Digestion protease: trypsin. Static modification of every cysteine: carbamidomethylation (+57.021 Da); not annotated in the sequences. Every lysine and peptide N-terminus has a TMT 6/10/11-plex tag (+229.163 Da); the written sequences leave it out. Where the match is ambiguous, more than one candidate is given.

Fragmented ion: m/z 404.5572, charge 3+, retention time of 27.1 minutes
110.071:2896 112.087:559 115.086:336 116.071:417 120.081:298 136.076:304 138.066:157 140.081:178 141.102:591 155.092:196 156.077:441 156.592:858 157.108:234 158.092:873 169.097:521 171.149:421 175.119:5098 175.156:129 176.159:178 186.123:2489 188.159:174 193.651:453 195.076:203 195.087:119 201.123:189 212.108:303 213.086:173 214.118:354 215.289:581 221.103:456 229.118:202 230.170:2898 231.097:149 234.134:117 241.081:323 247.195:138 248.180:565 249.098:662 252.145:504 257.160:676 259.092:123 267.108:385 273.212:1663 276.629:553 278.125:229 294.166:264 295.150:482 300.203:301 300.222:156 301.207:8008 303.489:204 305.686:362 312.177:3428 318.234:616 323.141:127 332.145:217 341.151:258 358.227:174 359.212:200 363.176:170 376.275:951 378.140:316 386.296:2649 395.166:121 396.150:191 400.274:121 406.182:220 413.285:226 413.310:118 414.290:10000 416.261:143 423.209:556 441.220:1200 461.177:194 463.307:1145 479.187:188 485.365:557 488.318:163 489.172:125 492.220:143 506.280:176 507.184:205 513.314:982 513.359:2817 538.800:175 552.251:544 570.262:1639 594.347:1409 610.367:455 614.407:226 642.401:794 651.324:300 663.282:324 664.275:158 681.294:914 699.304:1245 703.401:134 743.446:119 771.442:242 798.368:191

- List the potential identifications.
  #1 AIVEEEHR 0.99

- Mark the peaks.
  110.071,imm(H)
112.087,imm(R-NH3)
156.592,y2++
157.108,y1-H2O
158.092,y1-NH3
175.119,y1
201.123,int(VE-CO)
212.108,y3-H2O++
229.118,int(VE)
230.170,intact tag
231.097,int(EE-CO)
241.081,int(EE-H2O)
249.098,int(EH-H2O)
259.092,int(EE)
267.108,int(EH)
273.212,a1
276.629,y4-H2O++
294.166,y2-H2O
295.150,y2-NH3
301.207,b1
312.177,y2
341.151,y5-H2O++
378.140,int(EEH-H2O)
386.296,a2
396.150,int(EEH)
414.290,b2
423.209,y3-H2O
441.220,y3
485.365,a3
513.359,b3
552.251,y4-H2O
570.262,y4
614.407,a4
642.401,b4
681.294,y5-H2O
699.304,y5
743.446,a5
771.442,b5
798.368,y6

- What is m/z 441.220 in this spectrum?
  It is y3 at m/z 441.220: the last 3 residues (EHR), charge 1+.

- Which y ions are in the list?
  y1, y2, y3, y4, y5 and y6.

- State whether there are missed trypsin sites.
  None.